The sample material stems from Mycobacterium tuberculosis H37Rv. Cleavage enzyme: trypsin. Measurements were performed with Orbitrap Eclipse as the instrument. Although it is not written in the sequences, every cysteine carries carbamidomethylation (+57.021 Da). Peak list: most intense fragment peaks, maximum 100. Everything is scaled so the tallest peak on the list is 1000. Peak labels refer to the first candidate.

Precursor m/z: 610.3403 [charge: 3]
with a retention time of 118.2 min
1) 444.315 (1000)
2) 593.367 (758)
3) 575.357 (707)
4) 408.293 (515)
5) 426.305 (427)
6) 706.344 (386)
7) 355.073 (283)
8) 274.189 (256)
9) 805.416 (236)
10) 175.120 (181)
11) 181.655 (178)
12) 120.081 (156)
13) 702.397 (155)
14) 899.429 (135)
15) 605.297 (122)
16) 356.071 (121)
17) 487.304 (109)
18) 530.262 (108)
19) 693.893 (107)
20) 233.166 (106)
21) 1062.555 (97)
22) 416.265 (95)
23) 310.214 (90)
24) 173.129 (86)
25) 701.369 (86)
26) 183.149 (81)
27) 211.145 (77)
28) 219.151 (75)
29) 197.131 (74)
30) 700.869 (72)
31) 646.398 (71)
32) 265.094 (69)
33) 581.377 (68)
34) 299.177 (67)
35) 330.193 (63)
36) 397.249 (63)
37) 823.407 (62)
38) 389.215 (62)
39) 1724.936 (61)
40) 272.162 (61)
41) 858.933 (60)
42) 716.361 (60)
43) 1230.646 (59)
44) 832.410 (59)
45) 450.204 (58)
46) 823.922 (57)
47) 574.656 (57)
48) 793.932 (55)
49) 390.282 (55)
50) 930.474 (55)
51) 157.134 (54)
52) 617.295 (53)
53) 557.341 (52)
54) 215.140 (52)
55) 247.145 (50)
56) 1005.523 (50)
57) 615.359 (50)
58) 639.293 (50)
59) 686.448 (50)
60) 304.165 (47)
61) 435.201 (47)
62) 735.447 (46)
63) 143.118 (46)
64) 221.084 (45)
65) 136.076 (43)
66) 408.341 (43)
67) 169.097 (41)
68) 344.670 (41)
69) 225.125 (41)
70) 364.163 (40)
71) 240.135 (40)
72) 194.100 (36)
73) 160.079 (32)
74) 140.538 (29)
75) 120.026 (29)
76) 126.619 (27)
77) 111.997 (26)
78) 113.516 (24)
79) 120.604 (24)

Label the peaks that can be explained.
175.12 = y1, 272.16 = b3, 274.19 = y2, 344.67 = y6-H2O++, 389.22 = y3, 581.38 = b6, 605.30 = y5, 706.34 = y6, 805.42 = y7, 1005.52 = y9, 1062.56 = y10, 1230.65 = y12-H2O

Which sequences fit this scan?
TGLPLVSVGTVVTSEDVR [almost certain, 98%]

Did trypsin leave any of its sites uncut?
No.

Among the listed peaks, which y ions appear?
y1, y2, y3, y5, y6, y7, y9 and y10.

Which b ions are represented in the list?
b3 and b6.